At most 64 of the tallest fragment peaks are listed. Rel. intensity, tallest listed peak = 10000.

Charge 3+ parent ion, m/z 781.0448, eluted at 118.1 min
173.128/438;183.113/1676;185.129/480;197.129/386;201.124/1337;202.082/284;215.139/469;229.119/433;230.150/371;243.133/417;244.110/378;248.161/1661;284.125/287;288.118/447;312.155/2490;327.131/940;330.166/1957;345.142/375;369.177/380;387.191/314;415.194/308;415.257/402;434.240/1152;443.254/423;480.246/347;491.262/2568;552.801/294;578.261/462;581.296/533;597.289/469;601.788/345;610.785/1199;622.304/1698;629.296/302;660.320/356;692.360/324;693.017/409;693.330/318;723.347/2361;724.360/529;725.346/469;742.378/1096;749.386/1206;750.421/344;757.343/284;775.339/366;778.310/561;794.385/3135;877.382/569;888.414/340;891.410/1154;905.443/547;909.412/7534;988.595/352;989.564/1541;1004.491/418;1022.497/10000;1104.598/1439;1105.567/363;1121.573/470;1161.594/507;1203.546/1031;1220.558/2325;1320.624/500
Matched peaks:
248.161 → y2
434.240 → y3
491.262 → y4
622.304 → y5
723.347 → y6
794.385 → y7
909.412 → y8
1022.497 → y9
1121.573 → y10
201.124 → b2
330.166 → b3
443.254 → b4
742.378 → b7
905.443 → b8
1220.558 → b11
230.150 → y2-18
891.410 → y8-18
1004.491 → y9-18
183.113 → b2-18
312.155 → b3-18
597.289 → b6-17
724.360 → b7-18
725.346 → b7-17
888.414 → b8-17
1203.546 → b11-17
173.128 → a2
415.257 → a4
202.082 → int(SN)
215.139 → int(EL-28)
229.119 → int(LD)
243.133 → int(EL)
244.110 → int(GW)
387.191 → int(SELG)
415.194 → int(SNNV)
Rank 1: LSELGNQYSNNVLDATMGWTK, firm
Modifications: none; Formula: C101H157N27O35S; Calculated monoisotopic mass: 2340.1056 Da; Error: +3.0 ppm; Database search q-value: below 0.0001; Neutral mass: 2340.113 Da
Looks chimeric with: DATGIDPVSLIAFDK, charge 2, m/z 781.41; its peaks: b3 288.118, b4 345.142, y4 480.246, y9 989.564, y10 1104.598

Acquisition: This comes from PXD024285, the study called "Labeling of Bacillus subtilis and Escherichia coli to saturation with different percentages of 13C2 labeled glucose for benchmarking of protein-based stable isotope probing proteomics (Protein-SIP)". The study covers Escherichia coli and Bacillus subtilis subsp. subtilis 6051-HGW. Sample conditions: strain: K12; material: cells; medium: M9 minimal medium with glucose; treatment: glucose-2-13C labeling; dose: 0% 13C2 glucose (natural abundance). Cleavage enzyme: trypsin. The instrument was Q Exactive Plus, and the fragmentation method was HCD.